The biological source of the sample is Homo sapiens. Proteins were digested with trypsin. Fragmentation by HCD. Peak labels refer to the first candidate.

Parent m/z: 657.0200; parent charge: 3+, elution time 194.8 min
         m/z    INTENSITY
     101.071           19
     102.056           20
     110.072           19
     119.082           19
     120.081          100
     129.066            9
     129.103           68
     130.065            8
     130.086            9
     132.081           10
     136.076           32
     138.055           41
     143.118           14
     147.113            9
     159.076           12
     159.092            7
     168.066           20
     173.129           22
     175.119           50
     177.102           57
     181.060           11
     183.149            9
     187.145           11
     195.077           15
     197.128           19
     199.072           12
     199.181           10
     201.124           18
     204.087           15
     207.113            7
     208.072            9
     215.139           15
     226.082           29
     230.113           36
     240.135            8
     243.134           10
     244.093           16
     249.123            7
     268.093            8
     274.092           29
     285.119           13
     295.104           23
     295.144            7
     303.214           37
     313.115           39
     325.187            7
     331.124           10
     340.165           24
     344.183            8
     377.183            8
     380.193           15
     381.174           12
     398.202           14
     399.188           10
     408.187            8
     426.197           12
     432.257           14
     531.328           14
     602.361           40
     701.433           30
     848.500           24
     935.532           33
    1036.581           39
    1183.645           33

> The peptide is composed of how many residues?
17 amino acid residues.

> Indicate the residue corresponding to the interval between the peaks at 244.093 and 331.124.
The interval measures 87.031 and matches serine (S), residue mass 87.032.

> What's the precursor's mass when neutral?
Evaluating 3 × (m/z − 1.00728) gives 1968.038 Da.

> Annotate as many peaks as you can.
y1: 175.119
y2: 303.214
y3: 432.257
y4: 531.328
y5: 602.361
y6: 701.433
y7: 848.500
y8: 935.532
y9: 1036.581
y10: 1183.645
b2: 244.093
b3: 331.124
b2-H2O: 226.082
b3-H2O: 313.115
b4-H2O: 426.197
a1: 102.056
internal SL-CO: 173.129
internal IT-CO: 187.145
internal IT-H2O: 197.128
internal SL: 201.124
internal IT: 215.139
internal TQ: 230.113
internal FT: 249.123
internal TQF: 377.183
Q immonium: 101.071
F immonium: 120.081

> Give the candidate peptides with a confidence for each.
{"ENSLITQFTSFVAVEKR": "high"}

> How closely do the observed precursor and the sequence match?
Calculated m/z: 657.0178; error: +3.3 ppm.

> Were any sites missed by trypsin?
Yes, 1: after K16.

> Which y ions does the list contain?
y1, y2, y3, y4, y5, y6, y7, y8, y9 and y10.